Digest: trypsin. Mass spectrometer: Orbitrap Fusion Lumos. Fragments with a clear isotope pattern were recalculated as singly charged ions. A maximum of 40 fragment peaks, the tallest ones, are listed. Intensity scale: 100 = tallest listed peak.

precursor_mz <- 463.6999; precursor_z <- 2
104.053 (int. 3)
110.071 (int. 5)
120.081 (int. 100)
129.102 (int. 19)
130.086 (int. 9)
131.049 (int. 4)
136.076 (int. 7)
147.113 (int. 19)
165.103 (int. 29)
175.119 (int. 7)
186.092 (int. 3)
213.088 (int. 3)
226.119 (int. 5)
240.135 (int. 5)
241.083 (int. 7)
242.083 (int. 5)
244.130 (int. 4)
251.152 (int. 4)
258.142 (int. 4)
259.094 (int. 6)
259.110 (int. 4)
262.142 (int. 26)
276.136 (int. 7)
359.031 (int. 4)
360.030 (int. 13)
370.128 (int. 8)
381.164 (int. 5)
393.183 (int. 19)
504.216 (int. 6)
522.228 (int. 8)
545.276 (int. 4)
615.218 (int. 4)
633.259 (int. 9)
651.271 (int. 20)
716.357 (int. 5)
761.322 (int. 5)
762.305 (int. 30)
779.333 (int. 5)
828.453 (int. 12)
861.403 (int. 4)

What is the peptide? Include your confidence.
1) FQEEMDK (confident)

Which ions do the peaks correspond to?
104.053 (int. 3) immonium M
110.071 (int. 5) ?
120.081 (int. 100) immonium F
129.102 (int. 19) y1-H2O
130.086 (int. 9) y1-NH3
131.049 (int. 4) ?
136.076 (int. 7) ?
147.113 (int. 19) y1
165.103 (int. 29) ?
175.119 (int. 7) ?
186.092 (int. 3) ?
213.088 (int. 3) ?
226.119 (int. 5) ?
240.135 (int. 5) ?
241.083 (int. 7) int. EE-H2O
242.083 (int. 5) ?
244.130 (int. 4) y2-H2O
251.152 (int. 4) ?
258.142 (int. 4) ?
259.094 (int. 6) int. EE
259.110 (int. 4) b2-NH3
262.142 (int. 26) y2
276.136 (int. 7) b2
359.031 (int. 4) ?
360.030 (int. 13) ?
370.128 (int. 8) ?
381.164 (int. 5) y6-H2O 2+
393.183 (int. 19) y3
504.216 (int. 6) y4-H2O
522.228 (int. 8) y4
545.276 (int. 4) ?
615.218 (int. 4) ?
633.259 (int. 9) y5-H2O
651.271 (int. 20) y5
716.357 (int. 5) ?
761.322 (int. 5) y6-H2O
762.305 (int. 30) y6-NH3
779.333 (int. 5) y6
828.453 (int. 12) ?
861.403 (int. 4) ?

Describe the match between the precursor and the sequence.
The calculated m/z equals 463.6998; accordingly, the error equals +0.1 ppm.

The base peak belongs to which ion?
At m/z 120.081: immonium F, corresponding to the immonium ion of phenylalanine.

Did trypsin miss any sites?
None present.